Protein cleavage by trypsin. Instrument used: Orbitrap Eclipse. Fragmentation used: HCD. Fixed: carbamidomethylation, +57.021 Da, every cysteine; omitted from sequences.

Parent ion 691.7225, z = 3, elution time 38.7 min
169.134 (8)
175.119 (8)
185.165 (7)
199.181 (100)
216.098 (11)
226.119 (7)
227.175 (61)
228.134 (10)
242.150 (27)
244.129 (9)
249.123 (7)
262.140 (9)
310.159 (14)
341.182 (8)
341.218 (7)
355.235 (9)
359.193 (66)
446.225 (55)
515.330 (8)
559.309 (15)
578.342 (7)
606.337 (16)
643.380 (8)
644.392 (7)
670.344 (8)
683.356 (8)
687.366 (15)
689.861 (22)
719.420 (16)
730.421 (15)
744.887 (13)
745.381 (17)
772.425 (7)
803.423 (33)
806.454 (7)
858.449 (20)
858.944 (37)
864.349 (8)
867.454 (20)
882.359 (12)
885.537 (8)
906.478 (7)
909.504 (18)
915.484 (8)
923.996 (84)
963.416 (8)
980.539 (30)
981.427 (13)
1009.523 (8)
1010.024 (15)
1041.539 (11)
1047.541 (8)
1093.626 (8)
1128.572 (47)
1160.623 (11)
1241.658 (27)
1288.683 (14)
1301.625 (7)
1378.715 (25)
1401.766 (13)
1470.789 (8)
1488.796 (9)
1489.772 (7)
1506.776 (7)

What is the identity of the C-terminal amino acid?
Lysine, i.e. K.

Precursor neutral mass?
Multiplying (m/z − 1.00728) by 3 gives a neutral mass of 2072.146 Da.

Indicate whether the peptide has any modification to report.
Yes, as follows: biotinylation on K10.

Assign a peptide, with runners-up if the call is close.
LLLQVQHISK[Biotin]QISPDK - probable, 90%

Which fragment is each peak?
199.181 a2 | 227.175 b2 | 228.134 internal-QV | 242.150 internal-LQ | 244.129 y2-H2O | 262.140 y2 | 341.182 y3-H2O | 341.218 internal-LQV | 355.235 internal-LLQ | 359.193 y3 | 446.225 y4 | 559.309 y5 | 670.344 y6-NH3 | 683.356 internal-ISK[Biotin]Q | 687.366 y6 | 689.861 y10 2+ | 744.887 y11-H2O 2+ | 745.381 y11-NH3 2+ | 803.423 y12 2+ | 858.449 y13-H2O 2+ | 858.944 y13-NH3 2+ | 867.454 y13 2+ | 915.484 y14-NH3 2+ | 923.996 y14 2+ | 980.539 y15 2+ | 1041.539 y7 | 1128.572 y8 | 1241.658 y9 | 1378.715 y10 | 1506.776 y11

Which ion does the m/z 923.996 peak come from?
The ion at m/z 923.996 is y14 2+, corresponding to the last 14 residues (LQVQHISKQISPDK), charge 2+.

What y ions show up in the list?
y2, y3, y4, y5, y6, y7, y8, y9, y10, y11, y12, y13, y14 and y15.

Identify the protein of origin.
ADP,ATP carrier protein (sesB, Q26365), residues 49 to 64.

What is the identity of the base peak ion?
m/z 199.181 corresponds to a2, i.e. the first 2 residues (LL), charge 1+, minus CO.